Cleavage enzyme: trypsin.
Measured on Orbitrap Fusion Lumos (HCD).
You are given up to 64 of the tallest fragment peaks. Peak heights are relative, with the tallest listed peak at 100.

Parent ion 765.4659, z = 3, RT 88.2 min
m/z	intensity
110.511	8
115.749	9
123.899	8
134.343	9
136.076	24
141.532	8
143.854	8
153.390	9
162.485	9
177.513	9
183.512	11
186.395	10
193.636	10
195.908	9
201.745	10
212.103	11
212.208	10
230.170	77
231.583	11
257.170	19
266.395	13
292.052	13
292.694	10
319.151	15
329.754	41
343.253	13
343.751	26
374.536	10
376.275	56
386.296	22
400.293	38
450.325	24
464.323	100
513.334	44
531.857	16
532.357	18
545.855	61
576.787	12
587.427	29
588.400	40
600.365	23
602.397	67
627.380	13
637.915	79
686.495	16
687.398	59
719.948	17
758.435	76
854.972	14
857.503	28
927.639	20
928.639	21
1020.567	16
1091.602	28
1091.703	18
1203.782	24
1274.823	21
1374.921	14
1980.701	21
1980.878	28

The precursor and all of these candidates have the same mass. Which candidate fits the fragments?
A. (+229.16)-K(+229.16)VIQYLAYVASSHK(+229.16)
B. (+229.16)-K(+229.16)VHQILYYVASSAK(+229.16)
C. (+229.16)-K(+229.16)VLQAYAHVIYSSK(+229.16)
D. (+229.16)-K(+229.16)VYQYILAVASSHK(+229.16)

(A)

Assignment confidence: very high, 99%
Peak annotations:
m/z 136.076: immonium Y
m/z 230.170: whole tag
m/z 257.170: y2 2+
m/z 343.751: b2 2+
m/z 376.275: y1
m/z 400.293: b3 2+
m/z 464.323: b4 2+
m/z 513.334: y2
m/z 545.855: b5 2+
m/z 587.427: b1
m/z 600.365: y3
m/z 602.397: b6 2+
m/z 637.915: b7 2+
m/z 686.495: b2
m/z 687.398: y4
m/z 758.435: y5
m/z 857.503: y6
m/z 927.639: b4
m/z 928.639: b4 isotope
m/z 1020.567: y7
m/z 1091.602: y8
m/z 1203.782: b6
m/z 1274.823: b7